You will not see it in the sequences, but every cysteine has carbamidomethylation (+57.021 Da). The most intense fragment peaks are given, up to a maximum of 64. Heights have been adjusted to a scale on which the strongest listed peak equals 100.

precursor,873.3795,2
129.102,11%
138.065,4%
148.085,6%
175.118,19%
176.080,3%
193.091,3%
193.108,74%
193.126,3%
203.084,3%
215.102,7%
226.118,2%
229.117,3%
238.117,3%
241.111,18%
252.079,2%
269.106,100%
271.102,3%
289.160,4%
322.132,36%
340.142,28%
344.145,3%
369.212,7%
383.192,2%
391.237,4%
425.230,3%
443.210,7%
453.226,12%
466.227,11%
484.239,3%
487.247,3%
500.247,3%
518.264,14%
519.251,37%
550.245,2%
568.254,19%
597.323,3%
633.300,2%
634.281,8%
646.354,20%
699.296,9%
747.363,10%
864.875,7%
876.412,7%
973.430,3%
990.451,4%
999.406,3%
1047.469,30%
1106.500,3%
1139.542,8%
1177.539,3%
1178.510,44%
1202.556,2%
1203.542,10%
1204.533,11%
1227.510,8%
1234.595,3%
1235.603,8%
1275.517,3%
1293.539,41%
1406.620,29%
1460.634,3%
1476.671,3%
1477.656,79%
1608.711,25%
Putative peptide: HMALDMGNEIDTQ(deam)NR
Confidence: 75%
Competing matches: HMALDMGNEIDTQN(deam)R, 20%
The site of the modification is ambiguous.
Measured neutral mass: 1744.744 Da
Fragment annotation under the best match: [(269.11, "b2"), (1477.66, "y13"), (1178.51, "y10"), (1293.54, "y11"), (519.25, "y4"), (322.13, "b3-H2O"), (1047.47, "y9"), (1406.62, "y12"), (340.14, "b3"), (1608.71, "y14"), (568.25, "b5"), (175.12, "y1"), (241.11, "a2"), (453.23, "b4"), (747.36, "y6"), (699.30, "b6"), (634.28, "y5"), (1227.51, "b11"), (864.88, "parent-NH3²⁺"), (876.41, "y7"), (990.45, "y8"), (289.16, "y2"), (229.12, "int LD"), (1460.63, "y13-NH3"), (973.43, "y8-NH3"), (425.23, "a4"), (999.41, "b9"), (1275.52, "y11-H2O"), (203.08, "int MA"), (550.25, "b5-H2O")]

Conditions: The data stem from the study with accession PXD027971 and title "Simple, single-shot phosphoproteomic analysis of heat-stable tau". Organisms in this study: Macaca mulatta and Rattus norvegicus. Recorded for this sample: material: dorsolateral prefrontal cortex; time: 15.5 years of age; age group: young; extract: heat-stable fraction, total lysate (unenriched). enzyme=trypsin. The experiment used Q Exactive as its mass spectrometer.